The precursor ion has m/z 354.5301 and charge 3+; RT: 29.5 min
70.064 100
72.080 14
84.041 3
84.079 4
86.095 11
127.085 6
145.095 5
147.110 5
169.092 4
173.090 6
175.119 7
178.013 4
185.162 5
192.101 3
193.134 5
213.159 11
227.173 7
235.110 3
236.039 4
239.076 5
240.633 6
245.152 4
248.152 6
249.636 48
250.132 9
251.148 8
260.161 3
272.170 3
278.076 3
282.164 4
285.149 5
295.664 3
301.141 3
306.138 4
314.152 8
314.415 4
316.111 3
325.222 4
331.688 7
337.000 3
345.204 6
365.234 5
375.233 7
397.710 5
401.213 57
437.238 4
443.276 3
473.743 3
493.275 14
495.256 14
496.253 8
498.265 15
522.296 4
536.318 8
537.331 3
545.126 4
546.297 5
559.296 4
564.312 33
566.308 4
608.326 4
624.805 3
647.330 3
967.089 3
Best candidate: LHLEAPPER
How sure: 99%
Could also be: none in contention
PTMs: none
Molecular formula: C47H76N14O14
Monoisotopic mass: 1060.5665 Da
Precursor mass error: +1.8 ppm
Matched intensity: 55%
Bond coverage: 5 of 8
Observed mass: 1060.568 Da
Residues the ladder does not order: L1-H2, L3-E4, P7-E8
Annotated peaks:
Imm-P 70.064
Imm-L/I 86.095
y1 175.119
y4-H2O(2+) 240.633
y4(2+) 249.636
b2 251.148
y3 401.213
b4 493.275
y4 498.265
a5 536.318
b5-H2O 546.297
b5 564.312

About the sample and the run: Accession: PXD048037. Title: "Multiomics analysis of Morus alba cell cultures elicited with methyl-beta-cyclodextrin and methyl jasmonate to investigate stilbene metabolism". The sample comes from Morus alba. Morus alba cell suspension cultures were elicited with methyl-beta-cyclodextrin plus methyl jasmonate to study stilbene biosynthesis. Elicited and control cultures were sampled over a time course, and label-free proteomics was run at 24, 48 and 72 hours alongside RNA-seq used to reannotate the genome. The enzyme used for digestion was trypsin. How were the spectra acquired? On 6550 iFunnel Q-TOF LC/MS, using CID.